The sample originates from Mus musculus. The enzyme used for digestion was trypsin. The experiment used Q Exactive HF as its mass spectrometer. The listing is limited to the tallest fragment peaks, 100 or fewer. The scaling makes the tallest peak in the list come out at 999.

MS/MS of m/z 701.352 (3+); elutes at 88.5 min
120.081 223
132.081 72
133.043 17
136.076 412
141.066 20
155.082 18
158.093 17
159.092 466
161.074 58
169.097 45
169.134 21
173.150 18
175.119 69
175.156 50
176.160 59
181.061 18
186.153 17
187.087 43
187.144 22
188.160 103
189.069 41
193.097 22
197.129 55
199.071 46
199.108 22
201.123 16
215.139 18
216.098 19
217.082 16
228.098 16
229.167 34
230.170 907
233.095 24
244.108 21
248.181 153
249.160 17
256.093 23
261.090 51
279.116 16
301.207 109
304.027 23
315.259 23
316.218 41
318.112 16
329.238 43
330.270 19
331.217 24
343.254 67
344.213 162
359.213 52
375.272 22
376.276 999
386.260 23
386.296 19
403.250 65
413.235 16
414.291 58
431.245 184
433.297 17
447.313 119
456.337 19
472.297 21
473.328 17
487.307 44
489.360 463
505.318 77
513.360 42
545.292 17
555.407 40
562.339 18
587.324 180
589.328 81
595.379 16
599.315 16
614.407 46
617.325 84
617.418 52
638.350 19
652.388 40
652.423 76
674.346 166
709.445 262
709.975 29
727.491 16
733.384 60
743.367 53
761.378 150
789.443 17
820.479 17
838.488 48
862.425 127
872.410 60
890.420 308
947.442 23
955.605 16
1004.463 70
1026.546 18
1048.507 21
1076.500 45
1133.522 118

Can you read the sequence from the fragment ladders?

With m/z 701.352 and charge 3+, the precursor has a neutral mass of 2101.034 Da.

y ladder, starting at 19.018 for water plus a proton, read from the C-terminus:
y1 376.276: +357.258 = K(+229.16)
y2 489.360: +113.084 = L/I
y3 652.423: +163.063 = Y
y4 709.445: +57.022 = G
y5 838.488: +129.043 = E
y7 1026.546: +188.058 = tentatively G + M, order unknown
End of the y ladder to MH+: 1075.50 = an open gap

We read the b series from the N-terminus, starting from a proton (1.007):
b1 344.213: +343.206 = N with the terminal +229.16
b2 431.245: +87.032 = S
b3 617.325: +186.080 = W
b4 674.346: +57.021 = G
b5 761.378: +87.032 = S
b6 890.420: +129.042 = E
b7 1076.500: +186.080 = W
b8 1133.522: +57.022 = G

Across the two ladders, b 1133.522 to the complement of y 838.488: 131.04 = M

The matched peptide is [+229.1629]-NSWGSEWGMEGYIK[+229.1629], calculated mass 2101.034 Da. The steps do not tell L from I, so the letters chosen there are not shown by the ladders.

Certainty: high
Peak identities: imm(Y) 136.076; imm(W) 159.092; int(GM-28) 161.074; int(GM) 189.069; int(SE-18) 199.071; int(SE) 217.082; tag ion 230.170; int(ME-28) 233.095; int(WG) 244.108; int(ME) 261.090; a1 316.218; int(GME) 318.112; b1 344.213; y1 376.276; a2 403.250; b2-18 413.235; b2 431.245; y2 489.360; a3 589.328; b3-18 599.315; b3 617.325; y3 652.423; b4 674.346; y4 709.445; a5 733.384; y11^2 743.367; b5 761.378; y5-18 820.479; y5 838.488; a6 862.425; b6-18 872.410; b6 890.420; y7 1026.546; a7 1048.507; b7 1076.500; b8 1133.522